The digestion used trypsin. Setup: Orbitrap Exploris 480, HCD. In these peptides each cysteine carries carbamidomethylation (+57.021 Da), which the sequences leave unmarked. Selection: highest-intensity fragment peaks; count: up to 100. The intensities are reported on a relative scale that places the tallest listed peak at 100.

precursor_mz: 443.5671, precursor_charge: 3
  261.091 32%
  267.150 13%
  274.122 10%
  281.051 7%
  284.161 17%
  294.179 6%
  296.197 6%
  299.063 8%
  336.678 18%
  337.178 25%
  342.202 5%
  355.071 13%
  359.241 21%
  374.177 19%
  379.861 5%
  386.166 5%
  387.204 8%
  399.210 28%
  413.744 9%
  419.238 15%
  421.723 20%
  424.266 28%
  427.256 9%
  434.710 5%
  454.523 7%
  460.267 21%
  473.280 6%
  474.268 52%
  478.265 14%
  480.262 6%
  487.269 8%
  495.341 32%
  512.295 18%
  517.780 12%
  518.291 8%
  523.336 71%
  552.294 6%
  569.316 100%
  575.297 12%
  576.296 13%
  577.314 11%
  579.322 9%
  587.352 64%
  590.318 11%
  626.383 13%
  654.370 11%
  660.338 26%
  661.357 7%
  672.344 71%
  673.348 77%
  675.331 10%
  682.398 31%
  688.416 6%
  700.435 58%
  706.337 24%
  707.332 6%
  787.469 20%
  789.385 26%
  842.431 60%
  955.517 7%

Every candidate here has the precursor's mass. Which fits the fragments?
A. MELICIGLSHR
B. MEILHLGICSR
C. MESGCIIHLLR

Result: A, MELICIGLSHR.

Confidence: 99%
Ion assignments: 261.091 b_2, 374.177 b_3, 387.204 internal LIC, 399.210 y_3, 421.723 y_7²⁺, 478.265 y_8²⁺, 512.295 y_4, 552.294 y_5-NH3, 569.316 y_5, 590.318 y_10-H2O²⁺, 682.398 y_6, 842.431 y_7, 955.517 y_8
Apparently also in the isolation window: RPGIVMPDWVR (3+, m/z 442.58): 424.266 b_4, 460.267 y_3, 523.336 b_5, 575.297 y_4, 672.344 y_5